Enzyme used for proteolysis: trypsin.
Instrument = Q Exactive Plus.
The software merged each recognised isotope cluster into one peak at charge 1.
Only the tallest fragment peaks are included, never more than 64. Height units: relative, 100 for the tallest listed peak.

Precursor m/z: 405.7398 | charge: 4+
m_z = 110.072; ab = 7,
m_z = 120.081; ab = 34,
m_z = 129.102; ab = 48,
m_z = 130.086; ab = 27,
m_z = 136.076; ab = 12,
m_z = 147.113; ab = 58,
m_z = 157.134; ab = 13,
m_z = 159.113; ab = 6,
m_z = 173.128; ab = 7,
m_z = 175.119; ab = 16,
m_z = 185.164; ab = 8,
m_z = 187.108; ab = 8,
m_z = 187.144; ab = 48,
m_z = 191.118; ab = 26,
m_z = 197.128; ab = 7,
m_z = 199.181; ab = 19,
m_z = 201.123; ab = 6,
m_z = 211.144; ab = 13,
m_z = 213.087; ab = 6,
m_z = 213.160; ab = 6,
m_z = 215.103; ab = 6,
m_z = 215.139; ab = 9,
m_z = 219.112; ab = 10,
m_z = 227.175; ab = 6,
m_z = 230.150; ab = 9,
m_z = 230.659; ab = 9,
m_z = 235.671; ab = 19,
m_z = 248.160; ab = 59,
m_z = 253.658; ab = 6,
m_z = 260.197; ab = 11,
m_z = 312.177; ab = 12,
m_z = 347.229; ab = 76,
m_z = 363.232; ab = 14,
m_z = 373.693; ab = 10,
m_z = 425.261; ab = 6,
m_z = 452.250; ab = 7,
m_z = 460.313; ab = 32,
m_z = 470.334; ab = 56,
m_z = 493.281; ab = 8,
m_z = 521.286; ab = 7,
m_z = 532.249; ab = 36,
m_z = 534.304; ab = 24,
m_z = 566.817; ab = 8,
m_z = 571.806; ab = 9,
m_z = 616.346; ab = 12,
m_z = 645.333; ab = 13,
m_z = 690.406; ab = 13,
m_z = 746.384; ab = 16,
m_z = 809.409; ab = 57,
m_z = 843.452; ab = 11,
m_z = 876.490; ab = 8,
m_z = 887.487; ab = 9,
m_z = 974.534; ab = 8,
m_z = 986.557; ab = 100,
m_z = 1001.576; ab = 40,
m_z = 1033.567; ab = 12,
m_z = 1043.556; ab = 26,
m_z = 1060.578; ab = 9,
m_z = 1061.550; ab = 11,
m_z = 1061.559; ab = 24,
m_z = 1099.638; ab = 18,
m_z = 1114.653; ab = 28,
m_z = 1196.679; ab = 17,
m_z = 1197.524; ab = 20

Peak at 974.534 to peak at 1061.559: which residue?
The gap comes to 87.025. The residue that fits is serine (S), residue mass 87.032.

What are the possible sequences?
AFKDKVDVASVIVTK, 0.99

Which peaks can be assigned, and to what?
120.081 (immonium F), 129.102 (y(1)-H2O), 130.086 (y(1)-NH3), 147.113 (y(1)), 191.118 (a(2)), 219.112 (b(2)), 230.150 (y(2)-H2O), 230.659 (y(4)++), 248.160 (y(2)), 347.229 (y(3)), 452.250 (b(8)++), 460.313 (y(4)), 974.534 (b(9)), 1033.567 (a(10)), 1043.556 (b(10)-H2O), 1061.559 (b(10))

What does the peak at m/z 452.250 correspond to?
m/z 452.250 is labelled b(8)++, which refers to the first 8 residues (AFKDKVDV), charge 2+.